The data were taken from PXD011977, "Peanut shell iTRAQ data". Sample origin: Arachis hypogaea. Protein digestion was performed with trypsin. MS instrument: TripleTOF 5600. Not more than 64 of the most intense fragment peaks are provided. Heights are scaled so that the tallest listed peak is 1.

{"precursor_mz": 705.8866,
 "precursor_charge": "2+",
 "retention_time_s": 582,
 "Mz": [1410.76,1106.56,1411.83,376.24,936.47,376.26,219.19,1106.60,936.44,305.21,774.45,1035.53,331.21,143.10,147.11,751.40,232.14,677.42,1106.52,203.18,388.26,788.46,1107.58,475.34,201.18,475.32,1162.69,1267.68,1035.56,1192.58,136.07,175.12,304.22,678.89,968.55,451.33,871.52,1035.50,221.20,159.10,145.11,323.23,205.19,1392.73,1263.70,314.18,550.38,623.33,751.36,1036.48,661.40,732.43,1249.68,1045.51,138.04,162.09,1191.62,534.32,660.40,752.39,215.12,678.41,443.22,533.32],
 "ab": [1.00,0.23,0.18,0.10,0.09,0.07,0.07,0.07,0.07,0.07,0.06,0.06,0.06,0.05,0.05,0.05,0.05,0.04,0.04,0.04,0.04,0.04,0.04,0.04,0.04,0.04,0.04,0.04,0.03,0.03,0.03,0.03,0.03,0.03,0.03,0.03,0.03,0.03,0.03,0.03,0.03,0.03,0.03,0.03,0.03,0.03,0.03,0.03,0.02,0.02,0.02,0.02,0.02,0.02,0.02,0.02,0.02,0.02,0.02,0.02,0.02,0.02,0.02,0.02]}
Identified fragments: 175.12 (y1 +R) | 232.14 (y2 +G) | 331.21 (y3 +V) | 623.33 (y5 +YE) | 751.36 (y7 +AG) | 936.44 (y9 +GQ) | 1035.53 (y10 +V) | 376.24 (b1 +[iTRAQ8plex]-A) | 475.32 (b2 +V) | 660.40 (b4 +GQ) | 788.46 (b6 +AG) | 215.12 (y2-NH3) | 314.18 (y3-NH3) | 443.22 (y4-NH3)
Sequence: [iTRAQ8plex]-AVGQAGYEVGR
How sure: 99%
Formula: C54[13C]7H99N18[15N]O19
Explained intensity: 15%
Cleavages seen: 7 of 10
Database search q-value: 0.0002
From protein: Uncharacterized protein (DS421_19g665770, A0A6B9VBK0)
Location: 132-142
Observed mass: 1409.759 Da
Order taken from the database: G3-Q4, A5-G6, Y7-E8